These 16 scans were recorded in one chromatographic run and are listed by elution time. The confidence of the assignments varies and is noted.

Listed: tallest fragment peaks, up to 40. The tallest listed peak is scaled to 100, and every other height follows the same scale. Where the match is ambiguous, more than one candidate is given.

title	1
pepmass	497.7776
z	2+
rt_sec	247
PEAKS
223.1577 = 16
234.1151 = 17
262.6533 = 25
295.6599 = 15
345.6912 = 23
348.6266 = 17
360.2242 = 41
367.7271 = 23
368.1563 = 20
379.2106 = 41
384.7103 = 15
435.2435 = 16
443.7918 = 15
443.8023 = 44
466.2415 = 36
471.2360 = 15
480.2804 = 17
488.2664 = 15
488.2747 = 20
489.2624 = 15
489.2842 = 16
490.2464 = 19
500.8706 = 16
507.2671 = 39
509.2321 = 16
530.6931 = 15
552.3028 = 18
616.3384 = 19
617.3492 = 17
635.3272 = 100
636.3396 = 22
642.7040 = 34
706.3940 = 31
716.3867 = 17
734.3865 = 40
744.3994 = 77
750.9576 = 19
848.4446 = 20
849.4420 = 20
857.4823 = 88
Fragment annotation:
| m/z | ion |
|---|---|
| 360.22 | y3 |
| 488.27 | y4 |
| 616.34 | y5 |
| 744.40 | y6 |
| 857.48 | y7 |
| 379.21 | b3 |
| 507.27 | b4 |
| 635.33 | b5 |
| 734.39 | b6 |
| 848.44 | b7 |
| 490.25 | b4-NH3 |
| 716.39 | b6-H2O |
| 223.16 | a2 |
| 706.39 | a6 |
| 489.26 | precursor-NH3++ |
| 849.44 | b7 M+1 |
Peptide: HIQQQVNK, probability 99%

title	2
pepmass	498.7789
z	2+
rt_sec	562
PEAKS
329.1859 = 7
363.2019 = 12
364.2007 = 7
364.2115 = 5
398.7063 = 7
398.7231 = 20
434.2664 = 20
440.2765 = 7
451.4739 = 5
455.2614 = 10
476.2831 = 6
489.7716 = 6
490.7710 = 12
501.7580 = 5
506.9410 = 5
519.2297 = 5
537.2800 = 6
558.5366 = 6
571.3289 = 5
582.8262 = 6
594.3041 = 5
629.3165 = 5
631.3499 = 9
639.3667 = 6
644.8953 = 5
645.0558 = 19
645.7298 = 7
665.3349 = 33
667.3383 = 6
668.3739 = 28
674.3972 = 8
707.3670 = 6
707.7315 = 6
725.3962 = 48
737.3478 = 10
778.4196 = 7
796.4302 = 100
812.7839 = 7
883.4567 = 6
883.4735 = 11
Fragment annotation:
| m/z | ion |
|---|---|
| 434.27 | y4 |
| 571.33 | y5 |
| 668.37 | y6 |
| 725.40 | y7 |
| 363.20 | y7++ |
| 796.43 | y8 |
| 398.72 | y8++ |
| 455.26 | y9++ |
| 329.19 | b4 |
| 737.35 | b8 |
| 778.42 | y8-H2O |
| 489.77 | precursor-H2O++ |
| 537.28 | int(PHSSK) |
Peptide: SLAGPHSSKL, probability 99%

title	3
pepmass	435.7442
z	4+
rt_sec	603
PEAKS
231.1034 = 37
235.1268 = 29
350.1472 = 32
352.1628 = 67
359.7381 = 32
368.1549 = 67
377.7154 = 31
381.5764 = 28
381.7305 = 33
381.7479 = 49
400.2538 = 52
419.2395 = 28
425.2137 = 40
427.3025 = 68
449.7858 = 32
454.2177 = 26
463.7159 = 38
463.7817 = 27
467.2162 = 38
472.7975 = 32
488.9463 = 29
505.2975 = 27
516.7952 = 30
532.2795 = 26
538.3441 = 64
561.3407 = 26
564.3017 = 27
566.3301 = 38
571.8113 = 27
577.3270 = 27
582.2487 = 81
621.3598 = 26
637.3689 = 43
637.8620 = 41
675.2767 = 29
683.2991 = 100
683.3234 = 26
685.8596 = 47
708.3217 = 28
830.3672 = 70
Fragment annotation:
| m/z | ion |
|---|---|
| 368.15 | y3 |
| 467.22 | y4 |
| 582.25 | y5 |
| 683.30 | y6 |
| 830.37 | y7 |
| 685.86 | y12++ |
| 637.37 | b11++ |
| 350.15 | y3-H2O |
| 352.16 | int(DVH) |
| 427.30 | int(KKAV) |
Peptide: IQKKAVKNFTDVHPD, probability 90%

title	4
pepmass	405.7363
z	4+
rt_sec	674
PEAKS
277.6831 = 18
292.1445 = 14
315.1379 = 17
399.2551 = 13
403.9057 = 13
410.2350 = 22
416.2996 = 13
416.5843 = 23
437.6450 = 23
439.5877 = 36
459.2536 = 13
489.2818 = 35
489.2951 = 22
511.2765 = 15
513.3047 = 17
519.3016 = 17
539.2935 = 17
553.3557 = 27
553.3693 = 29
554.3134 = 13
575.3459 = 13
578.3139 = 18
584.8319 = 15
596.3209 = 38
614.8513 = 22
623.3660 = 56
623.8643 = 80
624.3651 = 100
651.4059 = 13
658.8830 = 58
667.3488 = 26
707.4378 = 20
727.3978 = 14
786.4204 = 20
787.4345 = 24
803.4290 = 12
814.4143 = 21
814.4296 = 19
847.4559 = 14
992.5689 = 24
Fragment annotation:
| m/z | ion |
|---|---|
| 416.30 | y3 |
| 553.36 | y4 |
| 707.44 | y6 |
| 992.57 | y9 |
| 623.37 | y11++ |
| 658.88 | y12++ |
| 439.59 | y12+++ |
| 614.85 | y11-NH3++ |
| 539.29 | int(PRPST) |
| 596.32 | int(PRPSTG) |
| 623.86 | y11++ M+1 |
| 624.37 | y11++ M+2 |
Peptide: GVFAPRPSTGPHKLR, probability 90%

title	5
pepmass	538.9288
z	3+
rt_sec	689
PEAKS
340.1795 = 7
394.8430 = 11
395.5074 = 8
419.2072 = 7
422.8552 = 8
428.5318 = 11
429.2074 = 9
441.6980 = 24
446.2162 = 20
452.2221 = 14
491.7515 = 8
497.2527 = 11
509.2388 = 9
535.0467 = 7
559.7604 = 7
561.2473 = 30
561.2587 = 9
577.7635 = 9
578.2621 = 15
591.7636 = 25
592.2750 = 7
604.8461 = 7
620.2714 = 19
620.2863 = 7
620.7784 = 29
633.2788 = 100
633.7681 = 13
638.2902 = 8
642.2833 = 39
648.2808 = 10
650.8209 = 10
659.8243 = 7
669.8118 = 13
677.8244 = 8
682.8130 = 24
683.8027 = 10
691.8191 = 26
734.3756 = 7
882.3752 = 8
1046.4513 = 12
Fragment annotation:
| m/z | ion |
|---|---|
| 446.22 | b4 |
| 561.25 | b5 |
| 648.28 | b6 |
| 882.38 | b8 |
| 441.70 | b8++ |
| 591.76 | b10++ |
| 642.28 | b11++ |
| 691.82 | b12++ |
| 633.28 | b11-H2O++ |
| 633.77 | b11-NH3++ |
| 682.81 | b12-H2O++ |
| 620.29 | a6 |
Peptide: RAM(+15.99)ADSPHYHTVLT, probability 99%

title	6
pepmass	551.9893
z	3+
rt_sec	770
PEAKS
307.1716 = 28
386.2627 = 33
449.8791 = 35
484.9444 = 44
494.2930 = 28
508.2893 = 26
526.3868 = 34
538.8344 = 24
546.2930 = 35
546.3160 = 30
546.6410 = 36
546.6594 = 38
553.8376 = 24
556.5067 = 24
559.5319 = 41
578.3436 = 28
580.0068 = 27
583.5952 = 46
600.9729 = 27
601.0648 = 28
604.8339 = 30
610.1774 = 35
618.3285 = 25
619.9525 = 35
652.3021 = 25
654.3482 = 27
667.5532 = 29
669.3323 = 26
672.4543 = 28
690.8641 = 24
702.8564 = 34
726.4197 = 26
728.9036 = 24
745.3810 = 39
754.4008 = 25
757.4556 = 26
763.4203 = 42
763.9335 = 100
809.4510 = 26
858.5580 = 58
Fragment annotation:
| m/z | ion |
|---|---|
| 672.45 | y6 |
| 386.26 | y7++ |
| 858.56 | y8 |
| 538.83 | y10++ |
| 763.42 | y14++ |
| 726.42 | b13++ |
| 546.32 | precursor-NH3+++ |
Peptide: KSQYAAFSVGRKKAL, probability 90%

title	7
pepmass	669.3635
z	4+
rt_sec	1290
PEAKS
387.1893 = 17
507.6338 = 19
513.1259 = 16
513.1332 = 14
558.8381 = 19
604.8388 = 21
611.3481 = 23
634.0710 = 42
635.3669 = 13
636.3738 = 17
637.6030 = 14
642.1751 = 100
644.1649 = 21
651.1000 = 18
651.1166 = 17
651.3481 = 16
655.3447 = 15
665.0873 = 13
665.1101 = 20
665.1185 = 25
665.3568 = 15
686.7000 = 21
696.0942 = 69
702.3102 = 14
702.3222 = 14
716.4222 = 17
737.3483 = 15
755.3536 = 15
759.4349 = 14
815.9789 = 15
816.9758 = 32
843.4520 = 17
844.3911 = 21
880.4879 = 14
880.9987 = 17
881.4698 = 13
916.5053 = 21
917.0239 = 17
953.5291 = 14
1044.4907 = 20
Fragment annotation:
| m/z | ion |
|---|---|
| 558.84 | y9++ |
| 759.43 | y13++ |
| 815.98 | y14++ |
| 604.84 | y22++++ |
| 387.19 | b3 |
| 1044.49 | b10 |
| 755.35 | b7-H2O |
| 665.11 | precursor-NH3++++ |
| 665.36 | precursor-NH3++++ M+1 |
Peptide: (+42.01)-SEKSVEAAAELSAKDLKEKKDKVE, probability 90%

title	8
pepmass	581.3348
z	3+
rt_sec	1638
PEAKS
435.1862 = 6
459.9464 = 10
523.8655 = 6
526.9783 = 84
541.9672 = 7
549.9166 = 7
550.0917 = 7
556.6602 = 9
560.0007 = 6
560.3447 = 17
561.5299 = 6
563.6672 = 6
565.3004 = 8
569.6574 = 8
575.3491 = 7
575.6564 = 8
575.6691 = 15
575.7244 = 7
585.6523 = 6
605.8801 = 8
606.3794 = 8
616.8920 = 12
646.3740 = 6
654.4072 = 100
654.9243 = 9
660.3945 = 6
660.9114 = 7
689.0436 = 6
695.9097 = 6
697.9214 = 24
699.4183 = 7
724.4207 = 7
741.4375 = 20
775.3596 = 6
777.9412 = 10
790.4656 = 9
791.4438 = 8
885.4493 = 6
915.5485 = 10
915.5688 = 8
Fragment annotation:
| m/z | ion |
|---|---|
| 915.57 | y9 |
| 605.88 | y12++ |
| 654.41 | y13++ |
| 697.92 | y14++ |
| 741.44 | y15++ |
| 526.98 | y16+++ |
| 435.19 | b4 |
| 575.66 | precursor-NH3+++ |
| 565.30 | int(PSSPPV) |
| 606.38 | y12++ M+1 |
Peptide: YPSSPPVVNTVKGKVLG, probability 90%

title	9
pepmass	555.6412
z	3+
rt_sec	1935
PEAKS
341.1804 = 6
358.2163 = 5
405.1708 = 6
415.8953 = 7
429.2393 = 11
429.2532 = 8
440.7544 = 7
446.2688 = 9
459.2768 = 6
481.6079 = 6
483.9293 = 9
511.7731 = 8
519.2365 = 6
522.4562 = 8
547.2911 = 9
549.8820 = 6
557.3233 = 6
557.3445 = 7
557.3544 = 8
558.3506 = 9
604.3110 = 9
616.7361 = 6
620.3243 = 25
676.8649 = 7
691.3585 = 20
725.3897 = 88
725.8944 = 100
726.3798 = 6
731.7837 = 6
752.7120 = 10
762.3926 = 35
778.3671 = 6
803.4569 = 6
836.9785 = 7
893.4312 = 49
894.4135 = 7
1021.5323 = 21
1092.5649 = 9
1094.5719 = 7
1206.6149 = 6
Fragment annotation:
| m/z | ion |
|---|---|
| 691.36 | y5 |
| 762.39 | y6 |
| 893.43 | y7 |
| 1021.53 | y8 |
| 1092.56 | y9 |
| 620.32 | y10++ |
| 676.86 | y11++ |
| 725.39 | y12++ |
| 483.93 | y12+++ |
| 341.18 | y3-NH3 |
| 358.22 | int(PIF) |
| 429.25 | int(PIFA) |
| 519.24 | int(AFWN) |
| 557.34 | int(PIFAK) |
| 725.89 | y12++ M+1 |
Peptide: SKPIFAKMAFWNPK, probability 99%

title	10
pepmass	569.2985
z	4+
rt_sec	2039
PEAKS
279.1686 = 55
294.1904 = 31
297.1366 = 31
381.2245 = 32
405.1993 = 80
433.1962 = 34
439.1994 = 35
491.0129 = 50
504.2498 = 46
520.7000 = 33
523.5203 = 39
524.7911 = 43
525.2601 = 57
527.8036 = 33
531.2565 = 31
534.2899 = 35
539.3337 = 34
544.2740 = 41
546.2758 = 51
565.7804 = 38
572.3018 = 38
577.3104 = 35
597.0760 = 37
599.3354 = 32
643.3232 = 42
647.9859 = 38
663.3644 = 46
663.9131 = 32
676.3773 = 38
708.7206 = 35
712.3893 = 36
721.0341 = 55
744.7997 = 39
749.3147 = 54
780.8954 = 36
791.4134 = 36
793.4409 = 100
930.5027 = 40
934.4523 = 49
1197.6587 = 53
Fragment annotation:
| m/z | ion |
|---|---|
| 279.17 | y2 |
| 793.44 | y7 |
| 930.50 | y8 |
| 1197.66 | y11 |
| 599.34 | y11++ |
| 780.90 | y14++ |
| 721.03 | y20+++ |
| 546.28 | b5 |
| 643.32 | b6 |
| 934.45 | b18++ |
Peptide: LASHHPADFTPAVHASLDKFL, probability 45%; else LASHHPADFTPAVHASLDKFI, probability 45%

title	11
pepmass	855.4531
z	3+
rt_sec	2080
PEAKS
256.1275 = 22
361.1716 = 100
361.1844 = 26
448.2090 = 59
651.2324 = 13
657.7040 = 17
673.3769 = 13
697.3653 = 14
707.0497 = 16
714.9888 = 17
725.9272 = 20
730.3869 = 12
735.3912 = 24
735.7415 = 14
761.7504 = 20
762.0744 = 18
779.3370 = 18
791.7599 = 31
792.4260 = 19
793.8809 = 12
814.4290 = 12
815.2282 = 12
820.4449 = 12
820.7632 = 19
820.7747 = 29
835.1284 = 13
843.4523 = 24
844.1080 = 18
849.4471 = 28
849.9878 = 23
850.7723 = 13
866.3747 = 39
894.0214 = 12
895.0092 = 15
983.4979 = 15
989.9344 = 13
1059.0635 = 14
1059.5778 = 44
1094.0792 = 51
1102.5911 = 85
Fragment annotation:
| m/z | ion |
|---|---|
| 361.17 | y4 |
| 448.21 | y5 |
| 779.34 | y8 |
| 866.37 | y9 |
| 849.99 | b15++ |
| 1059.06 | b19++ |
| 1102.59 | b20++ |
| 1094.08 | b20-NH3++ |
| 849.45 | precursor-H2O+++ |
| 256.13 | int(SPA) |
Peptide: QHLTPAERIQVAQLLSTTESPASS, probability 60%; else other, probability 40%

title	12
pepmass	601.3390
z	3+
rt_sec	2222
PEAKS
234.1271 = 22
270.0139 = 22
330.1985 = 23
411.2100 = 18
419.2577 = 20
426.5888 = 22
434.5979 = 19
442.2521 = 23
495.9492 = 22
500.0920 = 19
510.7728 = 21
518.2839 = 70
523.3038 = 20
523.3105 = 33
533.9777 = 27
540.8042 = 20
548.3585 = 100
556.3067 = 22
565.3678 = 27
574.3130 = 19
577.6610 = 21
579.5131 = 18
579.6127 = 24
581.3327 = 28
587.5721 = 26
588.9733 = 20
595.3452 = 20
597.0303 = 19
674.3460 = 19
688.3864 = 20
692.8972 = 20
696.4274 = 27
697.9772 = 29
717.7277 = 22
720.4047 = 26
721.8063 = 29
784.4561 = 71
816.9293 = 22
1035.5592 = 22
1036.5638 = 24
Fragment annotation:
| m/z | ion |
|---|---|
| 548.36 | y4 |
| 1035.56 | y8 |
| 518.28 | y8++ |
| 720.40 | y11++ |
| 784.46 | y12++ |
| 523.30 | y12+++ |
| 577.66 | y13+++ |
| 1036.56 | y8 M+1 |
Peptide: AYKIKYPENFFLLR, probability 90%

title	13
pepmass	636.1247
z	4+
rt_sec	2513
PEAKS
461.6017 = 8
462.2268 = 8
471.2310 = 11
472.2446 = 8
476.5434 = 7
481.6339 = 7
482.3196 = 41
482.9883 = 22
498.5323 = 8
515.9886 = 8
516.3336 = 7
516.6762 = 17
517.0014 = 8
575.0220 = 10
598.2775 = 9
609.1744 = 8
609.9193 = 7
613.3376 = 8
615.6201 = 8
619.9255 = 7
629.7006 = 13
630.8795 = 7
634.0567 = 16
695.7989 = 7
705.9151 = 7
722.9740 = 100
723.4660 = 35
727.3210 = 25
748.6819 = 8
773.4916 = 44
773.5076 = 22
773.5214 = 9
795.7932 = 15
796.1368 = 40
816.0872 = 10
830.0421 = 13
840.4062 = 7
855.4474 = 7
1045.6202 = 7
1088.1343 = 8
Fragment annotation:
| m/z | ion |
|---|---|
| 609.92 | y10++ |
| 722.97 | y12++ |
| 482.32 | y12+++ |
| 773.49 | y13++ |
| 830.04 | y14++ |
| 1088.13 | y19++ |
| 795.79 | y21+++ |
| 472.24 | int(QEIT) |
Peptide: GVPLSGDQEITPELLPRKPRLLI, probability 90%

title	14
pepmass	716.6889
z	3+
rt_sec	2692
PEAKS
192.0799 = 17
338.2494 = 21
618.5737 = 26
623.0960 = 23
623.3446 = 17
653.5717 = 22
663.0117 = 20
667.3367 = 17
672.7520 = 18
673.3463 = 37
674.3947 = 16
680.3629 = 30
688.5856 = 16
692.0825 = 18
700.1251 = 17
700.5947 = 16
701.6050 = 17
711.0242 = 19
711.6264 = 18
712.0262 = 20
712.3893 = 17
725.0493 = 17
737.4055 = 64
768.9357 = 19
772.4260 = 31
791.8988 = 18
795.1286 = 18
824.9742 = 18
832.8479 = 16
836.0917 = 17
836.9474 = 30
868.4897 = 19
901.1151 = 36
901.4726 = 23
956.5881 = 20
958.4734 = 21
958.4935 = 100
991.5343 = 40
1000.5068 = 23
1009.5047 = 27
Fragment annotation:
| m/z | ion |
|---|---|
| 680.36 | y10++ |
| 772.43 | y12++ |
| 836.95 | y13++ |
| 958.49 | y15++ |
| 1000.51 | y16-NH3++ |
| 711.02 | precursor-NH3+++ |
Peptide: MTDQEAIQDLWQWRKSL, probability 90%

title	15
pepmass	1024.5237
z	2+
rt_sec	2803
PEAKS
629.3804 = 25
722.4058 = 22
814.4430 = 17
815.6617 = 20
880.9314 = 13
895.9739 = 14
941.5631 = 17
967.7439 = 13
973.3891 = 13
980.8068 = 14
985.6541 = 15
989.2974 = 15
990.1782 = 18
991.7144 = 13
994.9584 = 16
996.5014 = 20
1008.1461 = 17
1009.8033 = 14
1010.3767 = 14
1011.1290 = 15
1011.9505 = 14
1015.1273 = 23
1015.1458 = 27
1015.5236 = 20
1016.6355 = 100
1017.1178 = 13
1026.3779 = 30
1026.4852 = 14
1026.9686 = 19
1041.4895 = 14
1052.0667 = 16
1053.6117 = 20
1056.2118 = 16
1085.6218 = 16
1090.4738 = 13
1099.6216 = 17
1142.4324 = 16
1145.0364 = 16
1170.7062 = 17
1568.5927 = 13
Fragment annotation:
| m/z | ion |
|---|---|
| 629.38 | y5 |
| 814.44 | y14++ |
| 895.97 | y15++ |
| 1015.52 | precursor-H2O++ |
Peptide: GEAYWAGGLHLYTPLPFR, probability 60%; else other, probability 40%

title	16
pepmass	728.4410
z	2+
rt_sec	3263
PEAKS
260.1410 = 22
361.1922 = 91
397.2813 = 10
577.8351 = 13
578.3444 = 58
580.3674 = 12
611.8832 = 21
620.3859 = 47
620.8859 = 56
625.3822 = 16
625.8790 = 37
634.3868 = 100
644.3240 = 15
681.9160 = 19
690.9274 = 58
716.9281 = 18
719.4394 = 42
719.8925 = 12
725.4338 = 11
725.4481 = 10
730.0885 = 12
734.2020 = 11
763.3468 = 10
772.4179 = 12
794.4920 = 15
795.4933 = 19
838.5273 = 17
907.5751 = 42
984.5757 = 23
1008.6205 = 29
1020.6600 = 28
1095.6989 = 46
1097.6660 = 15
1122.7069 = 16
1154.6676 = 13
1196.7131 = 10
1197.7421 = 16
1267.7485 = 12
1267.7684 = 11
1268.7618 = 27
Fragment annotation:
| m/z | ion |
|---|---|
| 1095.70 | y10 |
| 260.14 | b2 |
| 361.19 | b3 |
| 644.32 | b5 |
| 772.42 | b6 |
| 984.58 | b8 |
| 1097.67 | b9 |
| 1154.67 | b10 |
| 577.84 | b10++ |
| 1267.77 | b11 |
| 634.39 | b11++ |
| 690.93 | b12++ |
| 625.38 | b11-H2O++ |
| 625.88 | b11-NH3++ |
| 681.92 | b12-H2O++ |
| 719.44 | precursor-H2O++ |
| 397.28 | int(LLGL) |
Peptide: MKTPWKVLLGLLG, probability 99%

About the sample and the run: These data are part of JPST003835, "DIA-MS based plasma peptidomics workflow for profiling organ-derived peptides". The sample material stems from Mus musculus. Sample details: material: liver; extract: endogenous peptide extract. Data were acquired on peptides that had not been treated with a protease. For these measurements the instrument was timsTOF HT.